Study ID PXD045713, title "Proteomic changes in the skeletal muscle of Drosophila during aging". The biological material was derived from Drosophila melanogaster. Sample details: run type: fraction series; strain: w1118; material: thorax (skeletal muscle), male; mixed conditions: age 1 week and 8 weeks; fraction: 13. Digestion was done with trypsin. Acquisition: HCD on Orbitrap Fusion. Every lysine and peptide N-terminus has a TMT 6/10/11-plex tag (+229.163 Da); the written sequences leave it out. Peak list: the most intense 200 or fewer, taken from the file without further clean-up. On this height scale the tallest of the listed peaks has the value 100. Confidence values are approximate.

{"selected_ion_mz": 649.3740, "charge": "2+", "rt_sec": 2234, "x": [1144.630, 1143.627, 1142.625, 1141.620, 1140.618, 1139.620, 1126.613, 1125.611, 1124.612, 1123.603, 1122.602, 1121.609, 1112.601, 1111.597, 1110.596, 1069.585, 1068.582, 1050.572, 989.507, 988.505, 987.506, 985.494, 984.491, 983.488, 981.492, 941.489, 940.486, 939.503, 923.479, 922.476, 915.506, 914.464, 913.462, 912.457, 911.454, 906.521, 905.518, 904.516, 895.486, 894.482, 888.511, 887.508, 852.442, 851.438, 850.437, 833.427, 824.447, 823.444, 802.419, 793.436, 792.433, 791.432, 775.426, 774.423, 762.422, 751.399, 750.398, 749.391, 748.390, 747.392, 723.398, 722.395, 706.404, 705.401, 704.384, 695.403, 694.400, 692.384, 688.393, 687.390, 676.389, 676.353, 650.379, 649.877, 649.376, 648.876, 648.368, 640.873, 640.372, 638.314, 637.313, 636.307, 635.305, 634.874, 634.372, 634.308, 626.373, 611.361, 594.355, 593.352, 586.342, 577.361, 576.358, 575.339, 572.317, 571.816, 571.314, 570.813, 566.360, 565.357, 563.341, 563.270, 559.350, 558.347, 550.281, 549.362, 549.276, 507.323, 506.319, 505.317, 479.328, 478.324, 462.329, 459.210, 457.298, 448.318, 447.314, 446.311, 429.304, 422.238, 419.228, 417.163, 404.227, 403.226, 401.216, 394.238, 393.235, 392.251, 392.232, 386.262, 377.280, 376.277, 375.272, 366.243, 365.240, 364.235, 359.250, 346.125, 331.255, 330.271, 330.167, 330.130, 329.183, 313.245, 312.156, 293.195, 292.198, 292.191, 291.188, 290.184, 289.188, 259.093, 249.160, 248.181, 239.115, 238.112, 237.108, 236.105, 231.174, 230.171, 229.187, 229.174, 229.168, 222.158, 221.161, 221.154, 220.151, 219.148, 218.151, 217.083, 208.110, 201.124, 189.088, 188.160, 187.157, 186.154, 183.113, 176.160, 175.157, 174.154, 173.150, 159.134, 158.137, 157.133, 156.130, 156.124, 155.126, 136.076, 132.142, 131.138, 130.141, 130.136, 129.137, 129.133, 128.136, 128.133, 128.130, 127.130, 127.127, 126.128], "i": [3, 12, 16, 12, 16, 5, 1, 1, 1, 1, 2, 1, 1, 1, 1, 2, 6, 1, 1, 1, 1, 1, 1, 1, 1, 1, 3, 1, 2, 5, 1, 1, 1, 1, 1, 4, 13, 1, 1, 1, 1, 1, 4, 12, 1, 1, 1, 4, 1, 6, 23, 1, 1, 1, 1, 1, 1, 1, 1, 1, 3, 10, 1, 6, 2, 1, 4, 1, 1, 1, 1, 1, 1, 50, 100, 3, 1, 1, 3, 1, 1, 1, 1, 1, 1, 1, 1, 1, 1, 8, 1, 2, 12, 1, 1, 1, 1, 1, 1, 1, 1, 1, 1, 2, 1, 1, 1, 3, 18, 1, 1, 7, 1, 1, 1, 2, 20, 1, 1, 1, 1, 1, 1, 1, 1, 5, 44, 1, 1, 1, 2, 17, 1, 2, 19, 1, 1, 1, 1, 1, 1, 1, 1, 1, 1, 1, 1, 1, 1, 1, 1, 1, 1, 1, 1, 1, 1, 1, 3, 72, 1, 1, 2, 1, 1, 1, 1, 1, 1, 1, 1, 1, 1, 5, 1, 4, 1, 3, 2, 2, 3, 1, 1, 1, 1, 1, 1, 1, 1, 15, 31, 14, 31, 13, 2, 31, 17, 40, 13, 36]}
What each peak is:
y(1) +K 376.277
y(2) +A 447.314
y(3) +E 576.358
y(4) +E 705.401
y(5) +S 792.433
y(6) +I 905.518
b(1) +Y 393.235
b(2) +I 506.319
b(3) +S 593.352
b(4) +E 722.395
b(5) +E 851.438
b(6) +A 922.476
y(1)-NH3 359.250
y(2)-H2O 429.304
y(3)-H2O 558.347
y(4)-H2O 687.390
y(5)-H2O 774.423
y(6)-H2O 887.508
b(3)-H2O 575.339
b(4)-H2O 704.384
b(5)-H2O 833.427
a(1) 365.240
a(2) 478.324
a(3) 565.357
a(4) 694.400
a(5) 823.444
a(6) 894.482
prec-H2O++ 640.372
prec++ 649.376
int. IS-H2O 183.113
int. SE-CO 189.088
int. IS 201.124
int. SE 217.083
int. EE 259.093
int. ISE-H2O 312.156
int. EEA 330.130
int. ISE 330.167
int. SEE 346.125
int. SEEA 417.163
int. ISEE 459.210
immonium Y 136.076
whole tag 230.171
reporter ion 126.128
reporter ion 127.127
reporter ion 127.130
reporter ion 128.130
reporter ion 128.133
reporter ion 128.136
reporter ion 129.133
reporter ion 129.137
reporter ion 130.136
reporter ion 130.141
reporter ion 131.138
reporter ion 13C 132.142
whole tag 13C 231.174
a(1) 13C 366.243
y(1) 13C 377.280
b(1) 13C 394.238
y(2) 13C 448.318
a(2) 13C 479.328
b(2) 13C 507.323
y(3)-H2O 13C 559.350
a(3) 13C 566.360
y(3) 13C 577.361
b(3) 13C 594.355
prec-H2O++ 13C 640.873
prec++ 13C 649.877
prec++ 13C2 650.379
y(4)-H2O 13C 688.393
a(4) 13C 695.403
y(4) 13C 706.404
b(4) 13C 723.398
y(5)-H2O 13C 775.426
y(5) 13C 793.436
a(5) 13C 824.447
b(5) 13C 852.442
y(6)-H2O 13C 888.511
a(6) 13C 895.486
y(6) 13C 906.521
b(6) 13C 923.479
Peptide candidates:
#1 YISEEAK (confidence 99%)
Modifications: only the fixed ones; Molecular formula: C53[13C]8H98N10[15N]2O18; Calculated mass: 1296.7331 Da; Bond coverage: 6 of 6; Protein: Bent, isoform F (bt, D1YSG0); Protein positions: 8212-8218; Observed mass: 1296.733 Da